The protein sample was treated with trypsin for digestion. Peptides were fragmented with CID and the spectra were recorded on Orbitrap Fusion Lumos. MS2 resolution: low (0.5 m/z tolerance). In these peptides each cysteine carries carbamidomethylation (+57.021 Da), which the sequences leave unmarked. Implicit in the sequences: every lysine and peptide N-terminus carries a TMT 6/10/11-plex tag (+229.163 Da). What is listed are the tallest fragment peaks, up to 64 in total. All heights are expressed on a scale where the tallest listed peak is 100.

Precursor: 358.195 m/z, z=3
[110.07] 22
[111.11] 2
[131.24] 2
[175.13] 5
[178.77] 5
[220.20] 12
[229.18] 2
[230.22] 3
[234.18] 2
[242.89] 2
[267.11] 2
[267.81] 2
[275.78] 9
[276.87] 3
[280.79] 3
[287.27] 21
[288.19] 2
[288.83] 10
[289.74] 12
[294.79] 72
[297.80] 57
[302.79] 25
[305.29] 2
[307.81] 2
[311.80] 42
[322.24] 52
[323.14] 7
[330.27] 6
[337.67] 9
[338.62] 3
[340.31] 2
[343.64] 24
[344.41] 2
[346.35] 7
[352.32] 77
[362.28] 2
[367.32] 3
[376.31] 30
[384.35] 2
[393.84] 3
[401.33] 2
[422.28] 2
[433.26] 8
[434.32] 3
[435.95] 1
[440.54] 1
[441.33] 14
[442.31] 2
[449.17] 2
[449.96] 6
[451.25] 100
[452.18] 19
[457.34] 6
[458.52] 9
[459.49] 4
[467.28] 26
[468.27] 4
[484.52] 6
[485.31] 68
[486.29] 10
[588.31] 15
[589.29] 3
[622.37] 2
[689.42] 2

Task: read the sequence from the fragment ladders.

Charge 3+ and m/z 358.195 put the neutral mass of the precursor at 1071.563 Da.

Reading the y ions from the C-terminus, with water plus a proton (19.018) as the start:
y1 175.13: +156.11 = R
y2 322.24: +147.11 = F
y3 451.25: +129.01 = E
y4 588.31: +137.06 = H
MH+ exceeds the last y ion by 484.26, corresponding to a mass that would fit R + V, after taking off the terminal +229.16

b ions: N-terminus first, starting mass one proton (1.007):
b1 287.27: +286.26 = G with the terminal +229.16
b3 485.31: +198.04 = a mass that would fit P + T, or V + V
b4 622.37: +137.06 = H
Subtracting water and the last b ion from MH+: 432.19 = an open gap

Partial sequence: G(198.04 Da)HEFR.

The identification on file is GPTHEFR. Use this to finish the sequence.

Gap 198.04 -> PT (198.100)
Calculated mass 1071.566 Da; observed 1071.563 Da.

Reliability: 99%
Assigned peaks: 175.13 y1, 322.24 y2, 451.25 y3, 588.31 y4, 294.79 y4²⁺, 393.84 y6²⁺, 287.27 b1, 485.31 b3, 622.37 b4, 311.80 b4²⁺, 376.31 b5²⁺, 449.96 b6²⁺, 433.26 y3-H2O, 467.28 b3-H2O, 302.79 b4-H2O²⁺, 457.34 a3, 352.32 parent-H2O³⁺, 110.07 Imm-H, 452.18 y3+i, 468.27 b3-H2O+i, 486.29 b3+i, 589.29 y4+i